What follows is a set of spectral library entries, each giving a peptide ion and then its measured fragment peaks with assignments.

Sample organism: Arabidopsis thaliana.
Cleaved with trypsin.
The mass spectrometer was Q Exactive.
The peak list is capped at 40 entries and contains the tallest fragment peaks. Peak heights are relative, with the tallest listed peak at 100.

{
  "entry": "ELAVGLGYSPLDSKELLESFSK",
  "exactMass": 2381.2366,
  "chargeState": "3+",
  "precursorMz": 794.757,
  "peak_list": [[314.176,17,"b3"],[367.239,6],[452.244,7,"b5-H2O"],[468.248,6,"y4"],[498.044,4],[597.289,5,"y5"],[697.348,6],[710.378,9,"y6"],[719.030,7],[746.908,44,"y13(2+)"],[761.368,7],[790.420,39,"y14(2+)"],[861.442,5],[872.446,7,"b9-H2O"],[891.452,5,"y16-H2O(2+)"],[900.463,63,"y16(2+)"],[957.001,27,"y17(2+)"],[985.513,100,"y18(2+)"],[1035.550,12],[1061.535,8],[1070.573,18,"y20(2+)"],[1167.633,14,"y10"],[1282.657,16,"y11"],[1334.702,10],[1492.807,82,"y13"],[1580.817,22],[1686.720,10]]
}
How sure: 99%

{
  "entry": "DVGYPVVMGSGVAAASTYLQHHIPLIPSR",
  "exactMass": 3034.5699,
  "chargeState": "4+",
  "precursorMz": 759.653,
  "peak_list": [[359.217,17],[407.186,12],[435.170,6],[628.314,6],[682.428,83,"y6"],[727.385,7],[737.421,8,"y12(2+)"],[787.950,10,"y13(2+)"],[795.515,19,"y7"],[798.422,8],[831.458,29,"y14(2+)"],[866.993,20],[867.470,51],[902.499,47,"y16(2+)"],[932.571,25,"y8"],[938.020,75,"y17(2+)"],[960.493,7],[987.550,12,"y18(2+)"],[1016.062,32,"y19(2+)"],[1051.537,5],[1059.578,28,"y20(2+)"],[1069.631,23,"y9"],[1079.550,6],[1088.091,100,"y21(2+)"],[1122.583,6],[1145.095,6,"y22-NH3(2+)"],[1153.611,99,"y22(2+)"],[1193.616,11],[1197.686,13,"y10"],[1203.145,80,"y23(2+)"],[1252.679,10,"y24(2+)"],[1310.771,11,"y11"],[1473.828,12,"y12"],[1493.756,17],[1574.891,9,"y13"],[1624.805,19],[1661.917,17,"y14"],[1723.865,13],[1732.959,12,"y15"],[1875.023,14,"y17"]]
}
How sure: 99%

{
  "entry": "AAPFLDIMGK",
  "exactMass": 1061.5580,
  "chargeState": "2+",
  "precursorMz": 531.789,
  "peak_list": [[335.181,22,"y3"],[448.267,18,"y4"],[460.754,98,"y8(2+)"],[473.246,25,"internal-LDIM"],[517.336,8],[563.287,26,"y5"],[586.329,12,"internal-PFLDI"],[630.421,9],[676.371,79,"y6"],[823.442,100,"y7"],[920.495,28,"y8"]]
}
How sure: 99%